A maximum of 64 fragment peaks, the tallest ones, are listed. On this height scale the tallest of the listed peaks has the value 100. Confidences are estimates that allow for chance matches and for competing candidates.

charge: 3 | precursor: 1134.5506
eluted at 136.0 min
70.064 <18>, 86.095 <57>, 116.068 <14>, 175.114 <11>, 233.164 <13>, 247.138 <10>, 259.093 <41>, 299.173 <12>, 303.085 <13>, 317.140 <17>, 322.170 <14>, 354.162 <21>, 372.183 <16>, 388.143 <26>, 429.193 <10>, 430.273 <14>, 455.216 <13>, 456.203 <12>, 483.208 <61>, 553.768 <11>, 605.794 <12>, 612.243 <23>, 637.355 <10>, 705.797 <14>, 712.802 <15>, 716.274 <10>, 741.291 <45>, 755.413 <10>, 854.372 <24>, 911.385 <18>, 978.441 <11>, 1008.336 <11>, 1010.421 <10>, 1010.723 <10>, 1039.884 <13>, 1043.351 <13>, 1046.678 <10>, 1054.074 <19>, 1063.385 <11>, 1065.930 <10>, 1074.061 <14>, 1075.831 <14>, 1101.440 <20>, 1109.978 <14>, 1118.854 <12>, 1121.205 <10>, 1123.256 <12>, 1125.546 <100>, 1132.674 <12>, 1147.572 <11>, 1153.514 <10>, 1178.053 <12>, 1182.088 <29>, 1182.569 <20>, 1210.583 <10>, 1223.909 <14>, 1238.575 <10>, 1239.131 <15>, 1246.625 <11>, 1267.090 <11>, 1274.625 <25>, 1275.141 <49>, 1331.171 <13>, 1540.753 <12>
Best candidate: [-17.0265]-QEIEEELGQIPSWIENLAEPASDHSWGVVR (0.90)
Elemental formula: C151H225N39O51
Mass error: +2.6 ppm
Intensity explained: 45%
Observed mass: 3400.630 Da
Residues whose order the peaks leave open: Q1-I3, P11-E19, P20-W26, G27-R30
Peak labels: 430.273: y4, 1210.583: y11, 605.794: y11(2+), 1125.546: y20(2+), 1182.088: y21(2+), 1274.625: y23(2+), 1331.171: y24(2+), 354.162: b3, 483.208: b4, 612.243: b5, 741.291: b6, 854.372: b7, 911.385: b8, 259.093: int. EE, 429.193: int. EELG, 70.064: Imm-P, 86.095: Imm-L/I

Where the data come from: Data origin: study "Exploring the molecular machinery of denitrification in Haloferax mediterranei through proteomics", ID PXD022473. Organism of origin: Haloferax mediterranei ATCC 33500. Sample details: strain: R-4 (ATCC 33500); material: membrane fraction (detergent micelles); genotype: wild type; treatment: anaerobic with 50 mM nitrate (denitrifying); time: 6 days anaerobic incubation; medium: 20% salt water with 0.5% yeast extract; extract: Triton X-100 solubilised membrane proteins; method: reversed-phase peptide LC, positive ESI QTOF, Auto MS/MS. Cleavage enzyme: trypsin. The method of fragmentation was CID.